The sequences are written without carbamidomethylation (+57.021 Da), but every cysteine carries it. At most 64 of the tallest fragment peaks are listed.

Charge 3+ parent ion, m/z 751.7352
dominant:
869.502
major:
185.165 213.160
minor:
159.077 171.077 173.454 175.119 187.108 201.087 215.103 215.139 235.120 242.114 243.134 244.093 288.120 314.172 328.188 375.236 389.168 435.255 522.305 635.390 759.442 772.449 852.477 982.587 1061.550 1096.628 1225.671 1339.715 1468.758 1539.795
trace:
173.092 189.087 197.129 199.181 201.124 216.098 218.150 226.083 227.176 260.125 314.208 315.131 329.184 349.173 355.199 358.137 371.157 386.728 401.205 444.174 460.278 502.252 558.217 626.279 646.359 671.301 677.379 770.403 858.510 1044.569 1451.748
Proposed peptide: IVTSAEIAENENIPHLFSIR
How sure: 0.99
Mass error: +1.6 ppm
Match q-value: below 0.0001
Protein's organism: Fusobacterium nucleatum
Annotation:
159.08  int SA
171.08  int TS-H2O
173.09  int AE-CO
175.12  y1
185.17  a2
189.09  int TS
201.09  int AE
201.12  int VT
213.16  b2
215.14  int EI-CO
216.10  int EN-CO
226.08  int EN-H2O
235.12  int PH
242.11  int TSA-H2O
243.13  int EI
244.09  int EN
260.13  int TSA
288.12  int SAE
314.17  int AEI
314.21  b3
315.13  int AEN
358.14  int NEN
375.24  y3
386.73  y6++
389.17  int TSAE
401.21  int SAEI
435.26  y7++
444.17  int AENE
522.31  y4
635.39  y5
770.40  y13++
772.45  y6
852.48  y7-NH3
869.50  y7
982.59  y8
1061.55  y19-H2O++
1096.63  y9
1225.67  y10
1339.72  y11
1468.76  y12
1539.80  y13

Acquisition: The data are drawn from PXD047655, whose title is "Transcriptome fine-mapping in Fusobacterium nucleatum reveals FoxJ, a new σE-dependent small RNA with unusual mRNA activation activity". organism=Fusobacterium nucleatum subsp. nucleatum ATCC 23726. Gel band excision with in-gel trypsin digestion, or reduction/alkylation, acetone precipitation, Lys-C/trypsin digestion of total protein; nanoLC-MS/MS on Orbitrap Fusion ETD with EASY-nLC 1000; MaxQuant label-free quantification. Conditions of this sample: strain: ATCC 23726; material: cells; genome: NZ_CP028109.1. enzyme=trypsin. The spectra come from Orbitrap Fusion, and fragmentation was by HCD.